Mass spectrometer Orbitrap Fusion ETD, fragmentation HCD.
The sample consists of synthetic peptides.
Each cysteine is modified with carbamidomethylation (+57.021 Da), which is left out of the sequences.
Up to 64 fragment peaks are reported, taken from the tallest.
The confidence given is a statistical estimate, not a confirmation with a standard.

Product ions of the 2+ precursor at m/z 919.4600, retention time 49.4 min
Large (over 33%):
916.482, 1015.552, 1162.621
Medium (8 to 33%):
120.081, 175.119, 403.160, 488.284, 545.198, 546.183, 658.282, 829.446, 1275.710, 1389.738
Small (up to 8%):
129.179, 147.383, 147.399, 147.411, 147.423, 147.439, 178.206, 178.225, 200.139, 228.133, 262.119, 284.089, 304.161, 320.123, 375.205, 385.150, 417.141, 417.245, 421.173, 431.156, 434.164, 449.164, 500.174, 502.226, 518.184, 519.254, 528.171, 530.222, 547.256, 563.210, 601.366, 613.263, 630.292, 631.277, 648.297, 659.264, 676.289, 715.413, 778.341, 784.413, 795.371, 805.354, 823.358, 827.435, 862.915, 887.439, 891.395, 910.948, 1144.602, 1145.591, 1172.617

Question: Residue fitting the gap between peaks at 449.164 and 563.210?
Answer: The spacing of 114.046 matches asparagine (N), whose residue mass is 114.043.

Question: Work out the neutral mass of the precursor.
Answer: The value is 1836.905 Da, the product of (m/z − 1.00728) and 2.

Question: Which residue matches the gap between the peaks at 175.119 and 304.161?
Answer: Taking the difference yields 129.042, in agreement with glutamate (E), residue mass 129.043.

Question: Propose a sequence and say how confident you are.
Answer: EN[+0.9840]GFNIFVSNNIALER, probability 95%

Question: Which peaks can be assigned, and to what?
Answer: y10 = 1162.621, y8 = 916.482, y9 = 1015.552, b6-H2O = 658.282, y11 = 1275.710, b5-NH3 = 546.183, b5-H2O = 545.198, imm F = 120.081, y12 = 1389.738, y4 = 488.284, y7 = 829.446, y1 = 175.119, b6-NH3 = 659.264, b6 = 676.289, b4-H2O = 431.156, y6 = 715.413, a4 = 421.173, a6 = 648.297, int FN = 262.119, y10-NH3 = 1145.591, y3 = 417.245, b5 = 563.210, y2 = 304.161, y5 = 601.366, int FNI = 375.205, b4 = 449.164, b7 = 823.358, p-NH3(2+) = 910.948, b3-H2O = 284.089, a7 = 795.371, int NI = 228.133, int N[+0.9840]GFN = 434.164, b7-H2O = 805.354, int N[+0.9840]GF = 320.123, y10-H2O = 1144.602, int NI-CO = 200.139

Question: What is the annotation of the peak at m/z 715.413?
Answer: Peak at m/z 715.413, assigned y6: the last 6 residues (NIALER), charge 1+.